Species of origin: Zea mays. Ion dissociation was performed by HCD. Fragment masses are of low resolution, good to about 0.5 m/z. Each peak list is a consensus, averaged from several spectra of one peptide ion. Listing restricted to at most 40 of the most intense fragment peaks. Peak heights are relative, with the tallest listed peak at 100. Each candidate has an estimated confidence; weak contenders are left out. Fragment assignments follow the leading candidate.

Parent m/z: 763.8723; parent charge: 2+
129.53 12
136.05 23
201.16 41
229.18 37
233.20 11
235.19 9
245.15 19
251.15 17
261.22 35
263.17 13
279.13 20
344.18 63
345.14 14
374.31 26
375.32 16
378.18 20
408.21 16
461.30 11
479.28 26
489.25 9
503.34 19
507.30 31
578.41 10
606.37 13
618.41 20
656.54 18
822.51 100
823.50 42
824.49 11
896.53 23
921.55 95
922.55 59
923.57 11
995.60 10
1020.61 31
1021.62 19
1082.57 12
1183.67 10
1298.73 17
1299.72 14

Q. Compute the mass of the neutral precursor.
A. Mass (neutral) 1525.730 Da, computed as (m/z − 1.00728) × 2.

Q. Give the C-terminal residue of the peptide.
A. The residue is lysine (K).

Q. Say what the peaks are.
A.
mz,ion
261.22,y3
374.31,y4
503.34,y5
618.41,y6
822.51,y8
921.55,y9
461.30,y9++
1020.61,y10
1183.67,y11
1298.73,y12
229.18,b2
344.18,b3
507.30,b4
606.37,b5
489.25,b4-H2O
201.16,a2
479.28,a4
578.41,a5
136.05,Y immonium
823.50,y8 isotope
922.55,y9 isotope
1021.62,y10 isotope
1299.72,y12 isotope

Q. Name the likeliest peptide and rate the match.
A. VEDYVVGFDELGGK, 99%